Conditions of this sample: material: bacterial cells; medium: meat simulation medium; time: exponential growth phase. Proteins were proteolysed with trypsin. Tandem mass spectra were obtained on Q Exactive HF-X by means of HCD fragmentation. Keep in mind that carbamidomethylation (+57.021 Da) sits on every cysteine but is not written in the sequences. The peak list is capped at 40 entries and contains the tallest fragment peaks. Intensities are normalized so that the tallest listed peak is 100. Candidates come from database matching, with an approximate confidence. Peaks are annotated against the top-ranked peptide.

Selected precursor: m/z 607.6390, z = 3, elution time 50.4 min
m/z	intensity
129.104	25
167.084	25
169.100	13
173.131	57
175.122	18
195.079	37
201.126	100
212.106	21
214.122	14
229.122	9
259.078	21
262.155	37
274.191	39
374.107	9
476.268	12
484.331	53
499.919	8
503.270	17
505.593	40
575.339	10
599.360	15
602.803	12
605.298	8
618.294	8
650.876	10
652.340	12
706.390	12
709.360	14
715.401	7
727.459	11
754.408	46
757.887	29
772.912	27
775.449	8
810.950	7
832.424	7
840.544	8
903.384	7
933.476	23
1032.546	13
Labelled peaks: 175.122 y1, 259.078 b2-H2O, 274.191 y2, 374.107 b3-H2O, 484.331 y4, 599.360 y5, 650.876 y10++, 706.390 y11-H2O++, 715.401 y11++, 727.459 y6, 772.912 y12++, 840.544 y7
Sequence: EM(+15.99)DEEW(+31.99)LLKDPIVR
Estimated probability: 0.85
Competing matches: anything else (0.15)
Formula: C79H125N19O28S
Intensity explained: 27%
Bonds covered: 9 of 13
Protein match: Pyruvate dehydrogenase E1 component subunit alpha (pdhA, A0A1D2LH44)
Observed mass: 1819.895 Da
Residues the ladder does not order: E1-M2, E5-L7, P11-I12